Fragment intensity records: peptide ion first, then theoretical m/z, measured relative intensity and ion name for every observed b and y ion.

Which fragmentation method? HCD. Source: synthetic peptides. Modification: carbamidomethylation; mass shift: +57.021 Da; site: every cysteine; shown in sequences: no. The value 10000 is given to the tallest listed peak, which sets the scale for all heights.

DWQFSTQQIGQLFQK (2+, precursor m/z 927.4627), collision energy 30
* 147.11 [1700] (y1)
* 275.17 [2700] (y2)
* 302.11 [7100] (b2)
* 422.24 [4600] (y3)
* 430.17 [6802] (b3)
* 535.32 [3701] (y4)
* 577.24 [2900] (b4)
* 663.38 [400] (y5)
* 720.40 [10000] (y6)
* 833.49 [4399] (y7)
* 961.55 [2100] (y8)
* 1089.61 [1801] (y9)
* 1134.52 [500] (b9)
* 1190.65 [3201] (y10)
* 1277.68 [6699] (y11)
* 1424.75 [3701] (y12)

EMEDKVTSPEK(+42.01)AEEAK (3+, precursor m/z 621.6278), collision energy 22
* 147.11 [200] (y1)
* 218.15 [500] (y2)
* 261.09 [400] (b2)
* 347.19 [200] (y3)
* 359.19 [600] (y6 2+)
* 472.24 [10000] (y8 2+)
* 476.24 [600] (y4)
* 515.76 [2300] (y9 2+)
* 547.27 [1801] (y5)
* 566.28 [400] (y10 2+)
* 658.81 [200] (b11 2+)
* 679.86 [400] (y12 2+)
* 717.38 [1400] (y6)
* 737.38 [700] (y13 2+)
* 801.90 [2700] (y14 2+)
* 833.37 [300] (b7)
* 846.42 [700] (y7)
* 920.40 [700] (b8)
* 943.47 [1801] (y8)
* 1030.51 [300] (y9)
* 1146.50 [300] (b10)

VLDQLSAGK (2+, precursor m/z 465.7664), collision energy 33
* 147.11 [1000] (y1)
* 204.13 [1200] (y2)
* 213.16 [2500] (b2)
* 275.17 [1700] (y3)
* 328.19 [300] (b3)
* 362.20 [3401] (y4)
* 416.23 [200] (y8 2+)
* 475.29 [2000] (y5)
* 603.35 [1700] (y6)
* 718.37 [10000] (y7)
* 831.46 [3301] (y8)

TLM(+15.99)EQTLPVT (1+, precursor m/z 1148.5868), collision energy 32
* 215.14 [1818] (b2)
* 219.13 [182] (y2)
* 316.19 [6548] (y3)
* 362.17 [7456] (b3)
* 429.27 [3455] (y4)
* 491.22 [8184] (b4)
* 619.28 [8184] (b5)
* 720.32 [10000] (b6)
* 833.41 [3091] (b7)
* 930.46 [364] (b8)

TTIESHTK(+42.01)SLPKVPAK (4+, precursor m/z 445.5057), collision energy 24
* 147.11 [700] (y1)
* 203.10 [1600] (b2)
* 315.20 [700] (y3)
* 320.21 [500] (y6 2+)
* 414.27 [200] (y4)
* 416.59 [200] (y11 3+)
* 445.60 [1700] (y12 3+)
* 488.61 [1600] (y13 3+)
* 488.94 [1000] (b13 3+)
* 526.31 [10000] (y14 3+)
* 555.85 [700] (y10 2+)
* 559.99 [2900] (y15 3+)
* 624.38 [300] (y11 2+)
* 639.42 [900] (y6)
* 667.89 [1500] (y12 2+)
* 732.41 [1700] (y13 2+)
* 732.91 [1200] (b13 2+)

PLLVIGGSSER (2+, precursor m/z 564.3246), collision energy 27
* 175.12 [500] (y1)
* 211.14 [6299] (b2)
* 324.23 [6499] (b3)
* 353.18 [100] (y7 2+)
* 423.30 [5601] (b4)
* 459.26 [100] (y9 2+)
* 478.23 [300] (y4)
* 535.25 [1700] (y5)
* 536.38 [1801] (b5)
* 592.27 [9399] (y6)
* 593.40 [400] (b6)
* 705.35 [10000] (y7)
* 804.42 [6299] (y8)
* 917.51 [6899] (y9)
* 1030.59 [1000] (y10)

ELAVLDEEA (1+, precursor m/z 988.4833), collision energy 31
* 219.10 [500] (y2)
* 243.13 [3401] (b2)
* 314.17 [10000] (b3)
* 348.14 [600] (y3)
* 413.24 [4099] (b4)
* 576.25 [500] (y5)
* 641.35 [700] (b6)

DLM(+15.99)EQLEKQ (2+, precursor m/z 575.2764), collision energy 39
* 147.08 [7998] (y1)
* 229.12 [3701] (b2)
* 259.15 [200] (y4 2+)
* 275.17 [10000] (y2)
* 376.15 [3899] (b3)
* 404.21 [2600] (y3)
* 505.20 [900] (b4)
* 517.30 [1899] (y4)
* 633.25 [400] (b5)
* 645.36 [700] (y5)
* 746.34 [300] (b6)
* 774.40 [1300] (y6)
* 921.43 [700] (y7)

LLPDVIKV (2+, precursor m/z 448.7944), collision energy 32
* 118.09 [1100] (y1)
* 227.18 [3201] (b2)
* 246.18 [3899] (y2)
* 335.71 [10000] (y6 2+)
* 359.27 [1899] (y3)
* 392.25 [200] (y7 2+)
* 458.33 [1500] (y4)
* 538.32 [200] (b5)
* 573.36 [2600] (y5)
* 670.41 [8901] (y6)
* 783.50 [400] (y7)

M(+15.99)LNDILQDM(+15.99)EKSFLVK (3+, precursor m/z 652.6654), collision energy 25
* 147.11 [526] (y1)
* 246.18 [316] (y2)
* 261.13 [2106] (b2)
* 375.17 [526] (b3)
* 490.20 [526] (b4)
* 499.27 [316] (y8 2+)
* 556.79 [1158] (y9 2+)
* 603.28 [632] (b5)
* 620.82 [1790] (y10 2+)
* 677.36 [3894] (y11 2+)
* 721.46 [105] (y6)
* 733.90 [1368] (y12 2+)
* 791.41 [2211] (y13 2+)
* 848.43 [10000] (y14 2+)
* 904.98 [1263] (y15 2+)

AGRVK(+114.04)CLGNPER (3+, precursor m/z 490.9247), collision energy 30
* 175.12 [1600] (y1)
* 201.11 [1100] (y3 2+)
* 258.13 [100] (y4 2+)
* 304.16 [300] (y2)
* 313.69 [600] (b5 2+)
* 384.24 [600] (b4)
* 393.71 [1899] (b6 2+)
* 401.21 [6699] (y3)
* 450.25 [1500] (b7 2+)
* 478.76 [600] (b8 2+)
* 515.26 [2400] (y4)
* 535.78 [500] (b9 2+)
* 544.27 [200] (y8 2+)
* 572.28 [10000] (y5)
* 593.80 [200] (y9 2+)
* 626.37 [1300] (b5)
* 685.36 [2800] (y6)
* 700.36 [1100] (y11 2+)
* 786.40 [900] (b6)
* 845.39 [1600] (y7)
* 956.51 [600] (b8)
* 1070.55 [400] (b9)

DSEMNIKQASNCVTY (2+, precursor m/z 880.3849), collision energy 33
* 182.08 [4399] (y1)
* 203.07 [2200] (b2)
* 283.13 [10000] (y2)
* 332.11 [6299] (b3)
* 463.15 [1801] (b4)
* 473.72 [200] (b8 2+)
* 509.24 [300] (b9 2+)
* 542.23 [200] (y4)
* 552.75 [400] (b10 2+)
* 577.19 [2600] (b5)
* 609.77 [600] (b11 2+)
* 689.79 [2600] (b12 2+)
* 690.28 [4900] (b6)
* 818.37 [300] (b7)
* 946.43 [1400] (b8)
* 1017.47 [1500] (b9)
* 1070.49 [1000] (y9)
* 1104.50 [600] (b10)
* 1183.58 [200] (y10)
* 1218.54 [700] (b11)
* 1297.62 [300] (y11)
* 1378.57 [200] (b12)

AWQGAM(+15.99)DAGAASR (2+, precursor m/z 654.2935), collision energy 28
* 175.12 [400] (y1)
* 258.12 [5298] (b2)
* 262.15 [900] (y2)
* 333.19 [1100] (y3)
* 386.18 [1500] (b3)
* 397.68 [300] (y8 2+)
* 404.23 [600] (y4)
* 433.20 [200] (y9 2+)
* 443.20 [700] (b4)
* 461.25 [2500] (y5)
* 514.24 [300] (b5)
* 525.74 [5698] (y11 2+)
* 532.28 [2400] (y6)
* 618.77 [1100] (y12 2+)
* 647.31 [2400] (y7)
* 661.28 [200] (b6)
* 776.30 [100] (b7)
* 794.35 [2100] (y8)
* 847.34 [100] (b8)
* 865.38 [1600] (y9)
* 922.40 [10000] (y10)
* 1050.46 [3101] (y11)

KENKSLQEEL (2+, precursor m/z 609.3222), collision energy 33
* 132.10 [10000] (y1)
* 258.14 [1613] (b2)
* 261.14 [3064] (y2)
* 372.19 [5322] (b3)
* 414.73 [2419] (b7 2+)
* 479.25 [4515] (b8 2+)
* 500.28 [3709] (b4)
* 518.25 [2258] (y4)
* 543.77 [7742] (b9 2+)
* 700.40 [5804] (b6)
* 828.46 [8546] (b7)
* 846.46 [1129] (y7)
* 957.50 [7577] (b8)
* 960.50 [3546] (y8)
* 1086.54 [3225] (b9)
* 1089.54 [2902] (y9)